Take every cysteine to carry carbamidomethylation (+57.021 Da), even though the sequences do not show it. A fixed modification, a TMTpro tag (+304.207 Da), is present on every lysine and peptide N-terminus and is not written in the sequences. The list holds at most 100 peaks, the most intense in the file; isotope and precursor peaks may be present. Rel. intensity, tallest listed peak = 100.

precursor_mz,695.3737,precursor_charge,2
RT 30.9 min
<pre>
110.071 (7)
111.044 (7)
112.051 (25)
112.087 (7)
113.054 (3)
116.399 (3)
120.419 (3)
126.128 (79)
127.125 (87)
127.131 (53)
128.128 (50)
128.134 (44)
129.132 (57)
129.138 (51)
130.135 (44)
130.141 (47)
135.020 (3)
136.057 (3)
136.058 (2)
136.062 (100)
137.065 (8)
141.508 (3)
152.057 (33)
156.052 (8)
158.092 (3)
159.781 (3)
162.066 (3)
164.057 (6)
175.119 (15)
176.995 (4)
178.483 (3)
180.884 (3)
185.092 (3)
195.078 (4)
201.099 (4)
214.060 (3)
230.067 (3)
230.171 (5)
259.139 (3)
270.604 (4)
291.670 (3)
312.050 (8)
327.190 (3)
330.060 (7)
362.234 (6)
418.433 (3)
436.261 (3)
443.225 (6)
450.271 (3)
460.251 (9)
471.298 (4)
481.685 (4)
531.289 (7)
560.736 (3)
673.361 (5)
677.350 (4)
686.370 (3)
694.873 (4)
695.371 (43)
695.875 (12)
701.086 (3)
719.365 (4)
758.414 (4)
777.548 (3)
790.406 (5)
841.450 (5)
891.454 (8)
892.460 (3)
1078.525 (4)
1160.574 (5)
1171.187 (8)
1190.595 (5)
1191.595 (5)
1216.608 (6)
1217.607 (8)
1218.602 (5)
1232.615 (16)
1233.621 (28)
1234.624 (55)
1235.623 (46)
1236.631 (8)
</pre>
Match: GHTASTAPSTR
Chance of being right: 0.99
Mods: only the fixed ones
Calculated mass: 1388.7333 Da
Precursor mass error: -0.3 ppm
Intensity explained: 57%
Cleavages seen: 8 of 10
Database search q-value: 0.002
From protein: Xin actin-binding repeat-containing protein 1 (XIRP1, Q702N8)
Species: Homo sapiens
Precursor neutral mass: 1388.733 Da
Order not fixed by the main ion series: P8-T10
Ion assignments: 127.125 = reporter ion, 126.128 = reporter ion, 129.132 = reporter ion, 127.131 = reporter ion, 129.138 = reporter ion, 128.128 = reporter ion, 130.141 = reporter ion, 130.135 = reporter ion, 128.134 = reporter ion, 695.371 = precursor 2+, 175.119 = y1, 695.875 = precursor 2+ isotope, 460.251 = y4, 891.454 = y9, 112.087 = immonium R-NH3, 531.289 = y5, 110.071 = immonium H, 443.225 = y4-NH3, 362.234 = b1, 841.450 = b6-H2O, 790.406 = y8, 719.365 = y7, 471.298 = a2, 758.414 = b5, 158.092 = y1-NH3, 892.460 = y9 isotope, 686.370 = precursor-H2O 2+, 259.139 = y2-NH3

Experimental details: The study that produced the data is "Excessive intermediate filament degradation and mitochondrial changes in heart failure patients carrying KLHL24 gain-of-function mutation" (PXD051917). Source organism: Homo sapiens. The proteins had been digested by trypsin. Acquisition: HCD on Orbitrap Exploris 480.